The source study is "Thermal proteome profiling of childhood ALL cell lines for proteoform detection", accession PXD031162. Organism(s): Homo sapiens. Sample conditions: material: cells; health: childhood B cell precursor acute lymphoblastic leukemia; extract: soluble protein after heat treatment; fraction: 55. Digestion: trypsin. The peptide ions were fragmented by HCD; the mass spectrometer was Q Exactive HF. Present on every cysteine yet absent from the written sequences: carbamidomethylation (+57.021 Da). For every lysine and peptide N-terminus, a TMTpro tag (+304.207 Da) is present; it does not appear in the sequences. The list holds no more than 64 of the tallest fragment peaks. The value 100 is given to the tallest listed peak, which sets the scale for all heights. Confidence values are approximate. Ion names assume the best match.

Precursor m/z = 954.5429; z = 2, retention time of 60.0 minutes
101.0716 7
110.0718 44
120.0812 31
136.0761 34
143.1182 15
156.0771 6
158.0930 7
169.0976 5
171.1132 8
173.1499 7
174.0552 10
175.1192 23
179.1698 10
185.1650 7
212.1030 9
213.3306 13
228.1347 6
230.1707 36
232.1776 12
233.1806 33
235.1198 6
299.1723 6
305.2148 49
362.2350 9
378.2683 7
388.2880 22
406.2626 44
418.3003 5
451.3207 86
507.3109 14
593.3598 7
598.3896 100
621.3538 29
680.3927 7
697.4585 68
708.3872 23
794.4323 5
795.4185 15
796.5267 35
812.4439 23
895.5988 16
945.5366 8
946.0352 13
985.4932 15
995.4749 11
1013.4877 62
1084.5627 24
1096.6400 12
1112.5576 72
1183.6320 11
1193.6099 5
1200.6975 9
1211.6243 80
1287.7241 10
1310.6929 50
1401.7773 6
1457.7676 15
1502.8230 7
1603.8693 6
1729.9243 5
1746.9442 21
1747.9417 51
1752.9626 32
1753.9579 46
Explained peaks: y2 598.3896, y1 451.3207, b8 1211.6243, b7 1112.5576, y3 697.4585, b6 1013.4877, b9 1310.6929, cleaved tag 305.2148, b1 406.2626, y4 796.5267, immonium F 120.0812, b3 621.3538, a7 1084.5627, b4 708.3872, y5 895.5988, b10 1457.7676, b5 795.4185, a6 985.4932, b2 507.3109, precursor-NH3 2+ 946.0352, y6-NH3 1096.6400, b6-H2O 995.4749, a8 1183.6320, y8 1287.7241, y7 1200.6975, precursor-H2O 2+ 945.5366, y10 1502.8230, a4 680.3927, a1 378.2683, a3 593.3598, y9 1401.7773, b8-H2O 1193.6099
Assignment: TTNSSW[Dioxidation]VVVFK
Confidence: high, 90%
Not ruled out: none close
PTMs: dioxidation on W6
Calculated monoisotopic mass: 1907.0650 Da
Mass error: +3.3 ppm
Share of listed intensity explained: 64%
Bond coverage: 10 of 10
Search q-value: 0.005
Organism: Homo sapiens